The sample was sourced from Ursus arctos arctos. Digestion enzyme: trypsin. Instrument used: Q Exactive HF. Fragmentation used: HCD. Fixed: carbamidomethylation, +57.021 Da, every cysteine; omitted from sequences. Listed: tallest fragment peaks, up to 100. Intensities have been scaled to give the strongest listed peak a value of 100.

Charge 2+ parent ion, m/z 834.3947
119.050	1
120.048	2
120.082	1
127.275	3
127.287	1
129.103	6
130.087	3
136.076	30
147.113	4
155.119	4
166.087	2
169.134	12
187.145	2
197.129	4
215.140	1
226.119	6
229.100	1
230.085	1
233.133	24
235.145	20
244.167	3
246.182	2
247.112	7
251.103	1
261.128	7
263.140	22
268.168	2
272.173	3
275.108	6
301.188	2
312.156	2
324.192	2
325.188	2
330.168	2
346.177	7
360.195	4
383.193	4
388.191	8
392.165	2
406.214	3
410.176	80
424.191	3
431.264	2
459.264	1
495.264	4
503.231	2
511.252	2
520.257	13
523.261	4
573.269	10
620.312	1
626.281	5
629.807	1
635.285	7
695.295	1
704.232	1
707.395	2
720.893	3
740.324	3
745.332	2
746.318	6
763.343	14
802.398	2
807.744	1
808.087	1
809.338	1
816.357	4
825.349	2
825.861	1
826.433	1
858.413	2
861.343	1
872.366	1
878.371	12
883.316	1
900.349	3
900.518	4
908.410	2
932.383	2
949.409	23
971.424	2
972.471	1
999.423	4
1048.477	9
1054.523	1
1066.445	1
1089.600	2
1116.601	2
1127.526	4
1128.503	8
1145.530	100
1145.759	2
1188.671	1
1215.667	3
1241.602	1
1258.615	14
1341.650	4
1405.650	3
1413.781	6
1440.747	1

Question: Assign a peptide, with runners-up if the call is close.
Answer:
#1 YVM[Oxidation]LPVADQDNCVK [high]

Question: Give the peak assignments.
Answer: 147.113 is y_1, 246.182 is y_2, 406.214 is y_3, 520.257 is y_4, 635.285 is y_5, 763.343 is y_6, 878.371 is y_7, 949.409 is y_8, 1048.477 is y_9, 1145.530 is y_10, 573.269 is y_10^2+, 1258.615 is y_11, 629.807 is y_11^2+, 1405.650 is y_12, 263.140 is b_2, 410.176 is b_3, 523.261 is b_4, 620.312 is b_5, 129.103 is y_1-H2O, 130.087 is y_1-NH3, 503.231 is y_4-NH3, 745.332 is y_6-H2O, 746.318 is y_6-NH3, 861.343 is y_7-NH3, 932.383 is y_8-NH3, 1127.526 is y_10-H2O, 1128.503 is y_10-NH3, 1341.650 is y_12-CH4SO, 346.177 is b_3-CH4SO, 392.165 is b_3-H2O, 459.264 is b_4-CH4SO, 235.145 is a_2, 495.264 is a_4, 802.398 is prec-CH4SO^2+, 169.134 is internal-PV-CO, 197.129 is internal-PV, 233.133 is internal-M[Oxidation]L-CO, 247.112 is internal-VM[Oxidation], 261.128 is internal-M[Oxidation]L, 268.168 is internal-PVA, 360.195 is internal-VM[Oxidation]L, 383.193 is internal-PVAD, 511.252 is internal-PVADQ, 626.281 is internal-PVADQD, 136.076 is Y immonium

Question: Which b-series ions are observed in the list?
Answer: b2, b3, b4 and b5.